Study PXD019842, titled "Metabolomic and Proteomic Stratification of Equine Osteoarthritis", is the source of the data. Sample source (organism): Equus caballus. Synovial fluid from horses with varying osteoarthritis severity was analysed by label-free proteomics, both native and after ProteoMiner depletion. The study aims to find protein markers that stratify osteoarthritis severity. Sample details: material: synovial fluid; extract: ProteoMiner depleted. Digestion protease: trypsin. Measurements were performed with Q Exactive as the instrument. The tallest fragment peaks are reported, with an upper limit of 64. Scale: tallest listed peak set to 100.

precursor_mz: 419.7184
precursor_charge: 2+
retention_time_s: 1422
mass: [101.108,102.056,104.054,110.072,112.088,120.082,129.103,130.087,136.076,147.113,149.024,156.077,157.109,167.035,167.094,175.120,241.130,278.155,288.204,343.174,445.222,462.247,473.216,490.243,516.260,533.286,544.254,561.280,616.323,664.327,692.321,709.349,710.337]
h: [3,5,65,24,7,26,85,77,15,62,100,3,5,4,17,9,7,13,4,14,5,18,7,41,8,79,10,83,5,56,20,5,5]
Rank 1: REGFAMK (fairly confident, 95%)
Mods: none | Formula: C36H59N11O10S | Calculated mass: 837.4167 Da | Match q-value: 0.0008 | Residues whose order the peaks leave open: R1-G3
Fragment assignments: 147.113 y1, 278.155 y2, 343.174 b3, 490.243 b4, 561.280 b5, 692.321 b6, 129.103 y1-H2O, 130.087 y1-NH3, 473.216 b4-NH3, 544.254 b5-NH3, 462.247 a4, 533.286 a5, 664.327 a6, 101.108 K immonium, 102.056 E immonium, 104.054 M immonium, 112.088 R-NH3 immonium, 120.082 F immonium